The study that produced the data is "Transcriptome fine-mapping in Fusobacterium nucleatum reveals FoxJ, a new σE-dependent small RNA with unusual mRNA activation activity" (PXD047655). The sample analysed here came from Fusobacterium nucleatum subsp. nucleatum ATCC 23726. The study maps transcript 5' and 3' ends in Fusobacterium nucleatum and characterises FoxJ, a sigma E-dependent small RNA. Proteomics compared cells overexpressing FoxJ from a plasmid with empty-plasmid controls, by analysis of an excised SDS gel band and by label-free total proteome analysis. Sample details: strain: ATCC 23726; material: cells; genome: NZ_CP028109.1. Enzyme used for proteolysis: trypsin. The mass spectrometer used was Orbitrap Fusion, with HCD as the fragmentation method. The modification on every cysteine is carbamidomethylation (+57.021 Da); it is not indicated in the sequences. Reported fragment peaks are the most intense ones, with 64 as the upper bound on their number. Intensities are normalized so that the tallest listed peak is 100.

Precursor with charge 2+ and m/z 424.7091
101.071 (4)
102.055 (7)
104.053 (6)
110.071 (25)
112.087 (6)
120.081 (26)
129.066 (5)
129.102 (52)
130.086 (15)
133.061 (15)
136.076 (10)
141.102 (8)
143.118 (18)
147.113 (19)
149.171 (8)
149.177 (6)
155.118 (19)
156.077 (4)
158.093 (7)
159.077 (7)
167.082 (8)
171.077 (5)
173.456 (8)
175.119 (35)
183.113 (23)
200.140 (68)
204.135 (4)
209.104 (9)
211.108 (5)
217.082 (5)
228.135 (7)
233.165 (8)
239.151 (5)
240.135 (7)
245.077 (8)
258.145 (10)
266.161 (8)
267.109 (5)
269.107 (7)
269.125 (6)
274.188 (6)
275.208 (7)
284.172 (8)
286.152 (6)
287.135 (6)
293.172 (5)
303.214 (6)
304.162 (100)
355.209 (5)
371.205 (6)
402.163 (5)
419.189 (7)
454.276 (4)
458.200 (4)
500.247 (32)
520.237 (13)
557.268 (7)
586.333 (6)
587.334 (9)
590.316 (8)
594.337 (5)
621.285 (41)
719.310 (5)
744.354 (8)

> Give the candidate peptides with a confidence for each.
NLTTDER - 0.99

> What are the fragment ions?
102.055	E immonium
112.087	R-NH3 immonium
158.093	y1-NH3
175.119	y1
200.140	a2
211.108	b2-NH3
228.135	b2
286.152	y2-H2O
287.135	y2-NH3
304.162	y2
402.163	y3-NH3
419.189	y3
520.237	y4
621.285	y5

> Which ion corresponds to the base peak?
m/z 304.162 is assigned as y2, that is, the last 2 residues (ER), charge 1+.

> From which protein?
Cobyric acid synthase (cobQ, D5RA19), residues 413 to 419.

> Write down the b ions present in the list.
b2.